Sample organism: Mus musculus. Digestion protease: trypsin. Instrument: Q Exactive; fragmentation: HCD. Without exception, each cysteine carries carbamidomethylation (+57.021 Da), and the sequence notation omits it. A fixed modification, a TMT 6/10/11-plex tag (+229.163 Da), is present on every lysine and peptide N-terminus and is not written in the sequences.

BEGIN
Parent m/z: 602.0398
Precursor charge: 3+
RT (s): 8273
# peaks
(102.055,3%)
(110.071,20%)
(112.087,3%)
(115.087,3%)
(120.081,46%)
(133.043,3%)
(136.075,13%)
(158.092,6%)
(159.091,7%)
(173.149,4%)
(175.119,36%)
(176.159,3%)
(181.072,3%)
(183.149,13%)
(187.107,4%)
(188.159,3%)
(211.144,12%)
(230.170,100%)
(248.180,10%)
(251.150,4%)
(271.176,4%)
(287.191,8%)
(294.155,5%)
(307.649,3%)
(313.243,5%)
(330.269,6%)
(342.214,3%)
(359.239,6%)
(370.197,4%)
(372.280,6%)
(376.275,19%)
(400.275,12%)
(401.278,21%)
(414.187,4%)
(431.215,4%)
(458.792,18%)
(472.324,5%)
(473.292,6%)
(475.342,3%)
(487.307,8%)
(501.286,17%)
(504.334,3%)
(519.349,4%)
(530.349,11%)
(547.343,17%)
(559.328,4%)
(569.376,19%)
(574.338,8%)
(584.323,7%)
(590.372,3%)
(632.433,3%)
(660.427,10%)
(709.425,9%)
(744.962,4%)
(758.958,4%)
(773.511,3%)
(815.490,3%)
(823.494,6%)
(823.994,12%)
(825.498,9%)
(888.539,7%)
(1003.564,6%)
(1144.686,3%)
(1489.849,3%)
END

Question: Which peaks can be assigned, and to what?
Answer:
175.12	y1 +R
401.28	y5^2
458.79	y6^2 +D
1144.69	y8 +ID
287.19	b1 +G
400.28	b2 +L
547.34	b3 +F
660.43	b4 +I
773.51	b5 +I
888.54	b6 +D
1003.56	b7 +D
709.43	b9^2 +KG
758.96	b10^2 +V
158.09	y1-NH3
271.18	y2-NH3
372.28	a2
519.35	a3
632.43	a4
112.09	immonium R-NH3
120.08	immonium F
230.17	whole tag

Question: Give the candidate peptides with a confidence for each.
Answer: GLFIIDDKGVLR
Certainty: 0.99
Next best: nothing close